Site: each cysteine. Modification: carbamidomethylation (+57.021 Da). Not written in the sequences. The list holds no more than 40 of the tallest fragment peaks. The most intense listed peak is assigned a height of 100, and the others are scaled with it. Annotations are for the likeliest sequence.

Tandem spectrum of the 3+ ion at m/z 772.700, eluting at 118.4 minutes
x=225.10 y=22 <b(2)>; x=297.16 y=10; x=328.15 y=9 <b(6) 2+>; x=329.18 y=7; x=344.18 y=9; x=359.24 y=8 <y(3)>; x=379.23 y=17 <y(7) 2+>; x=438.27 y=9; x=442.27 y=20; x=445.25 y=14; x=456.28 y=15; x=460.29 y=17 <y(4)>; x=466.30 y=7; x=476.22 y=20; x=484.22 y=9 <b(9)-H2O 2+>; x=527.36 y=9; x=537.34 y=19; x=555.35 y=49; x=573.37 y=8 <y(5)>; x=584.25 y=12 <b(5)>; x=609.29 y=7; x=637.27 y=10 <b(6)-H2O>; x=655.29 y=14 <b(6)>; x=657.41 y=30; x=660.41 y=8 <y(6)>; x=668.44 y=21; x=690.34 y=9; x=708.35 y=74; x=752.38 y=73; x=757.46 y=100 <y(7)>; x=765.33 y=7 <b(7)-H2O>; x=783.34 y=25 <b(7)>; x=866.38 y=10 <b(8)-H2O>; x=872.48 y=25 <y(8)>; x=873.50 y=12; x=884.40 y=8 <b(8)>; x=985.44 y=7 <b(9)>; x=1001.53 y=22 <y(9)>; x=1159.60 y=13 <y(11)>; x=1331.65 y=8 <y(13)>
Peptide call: HSPFDAQTTGDGTEDPSLTALR
Confidence: near certain, 99%
Mods: none | Formula: C97H150N28O38 | Calculated mass: 2315.0666 Da | Matched intensity: 46% | Bond coverage: 14 of 21 | From protein: Palmdelphin (PALMD, Q9NP74) | Stretches of unproven order: H1-S2, P3-D5, G10-D11, G12-T13, A20-R22

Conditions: The specimen is from Homo sapiens. Sample conditions: material: glioblastoma cell line cells. Fragmentation used: HCD.